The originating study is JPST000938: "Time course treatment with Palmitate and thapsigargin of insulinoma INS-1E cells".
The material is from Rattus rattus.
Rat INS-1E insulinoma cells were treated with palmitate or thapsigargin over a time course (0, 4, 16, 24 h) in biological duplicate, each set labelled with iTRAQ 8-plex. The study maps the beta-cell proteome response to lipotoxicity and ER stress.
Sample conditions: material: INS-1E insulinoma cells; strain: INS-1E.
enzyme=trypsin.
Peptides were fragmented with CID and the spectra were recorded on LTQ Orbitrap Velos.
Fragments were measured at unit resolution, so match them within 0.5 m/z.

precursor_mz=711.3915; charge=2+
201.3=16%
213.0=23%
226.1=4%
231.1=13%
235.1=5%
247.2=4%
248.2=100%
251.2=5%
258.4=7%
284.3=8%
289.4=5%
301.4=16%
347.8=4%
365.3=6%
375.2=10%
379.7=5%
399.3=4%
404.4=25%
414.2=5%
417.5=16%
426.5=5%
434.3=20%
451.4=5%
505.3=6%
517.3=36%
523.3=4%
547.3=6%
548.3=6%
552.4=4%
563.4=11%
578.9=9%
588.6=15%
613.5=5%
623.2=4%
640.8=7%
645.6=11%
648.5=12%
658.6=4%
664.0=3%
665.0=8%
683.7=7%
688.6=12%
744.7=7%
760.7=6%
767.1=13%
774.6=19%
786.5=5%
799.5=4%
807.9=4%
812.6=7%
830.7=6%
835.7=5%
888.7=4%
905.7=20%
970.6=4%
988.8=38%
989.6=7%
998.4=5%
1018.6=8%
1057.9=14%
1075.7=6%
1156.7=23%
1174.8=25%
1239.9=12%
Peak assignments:
m/z 248.2: y2+
m/z 434.3: y4+
m/z 648.5: y6+
m/z 905.7: y9+
m/z 1018.6: y10+
m/z 404.4: b1+
m/z 517.3: b2+
m/z 588.6: b3+
m/z 645.6: b4+
m/z 774.6: b5+
m/z 988.8: b7+
m/z 1075.7: b8+
m/z 1174.8: b9+
m/z 231.1: y2-NH3+
m/z 970.6: b7-H2O+
m/z 1057.9: b8-H2O+
Possible identities:
#1 [iTRAQ8plex]-VLAGETLSVND | very high, 99%
Neutral mass: 1420.768 Da
Termini: one end was not made by the enzyme
Residues whose order the peaks leave open: T6-L7, N10-D11